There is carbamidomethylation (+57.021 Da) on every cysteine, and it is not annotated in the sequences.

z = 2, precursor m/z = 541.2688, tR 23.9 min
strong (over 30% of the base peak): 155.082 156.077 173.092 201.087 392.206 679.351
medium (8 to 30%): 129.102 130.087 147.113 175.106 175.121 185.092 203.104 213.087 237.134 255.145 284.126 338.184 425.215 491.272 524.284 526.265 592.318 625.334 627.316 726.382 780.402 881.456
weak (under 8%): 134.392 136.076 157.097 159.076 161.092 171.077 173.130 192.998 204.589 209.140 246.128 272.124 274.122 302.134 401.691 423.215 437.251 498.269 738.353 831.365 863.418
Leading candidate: AETTSTVHVH
Match confidence: firm
Modified residues: none
Molecular formula: C45H72N14O17
Calculated monoisotopic mass: 1080.5200 Da
Intensity explained: 62%
Bond coverage: 8 of 9
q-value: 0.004
Precursor neutral mass: 1080.523 Da
Peptide ends: one end was not made by the enzyme
Residues the ladder does not order: A1-E2
Fragment annotation: 173.092 a2, 201.087 b2, 156.077 y1, 679.351 y6, 392.206 y3, 237.134 y2-18, 780.402 y7, 881.456 y8, 185.092 internal TT-18, 255.145 y2, 425.215 internal STVH, 284.126 b3-18, 203.104 internal TT, 491.272 y4, 592.318 y5, 338.184 internal TVH, 302.134 b3, 437.251 internal TVHV

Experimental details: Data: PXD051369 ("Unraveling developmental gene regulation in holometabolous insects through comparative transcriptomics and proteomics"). Species: Bombyx mori. Conditions of this sample: material: whole animal; time: egg, freshly laid (white); stage: egg. The peptides result from digestion with trypsin. Instrument and fragmentation method: Orbitrap Exploris 480, HCD.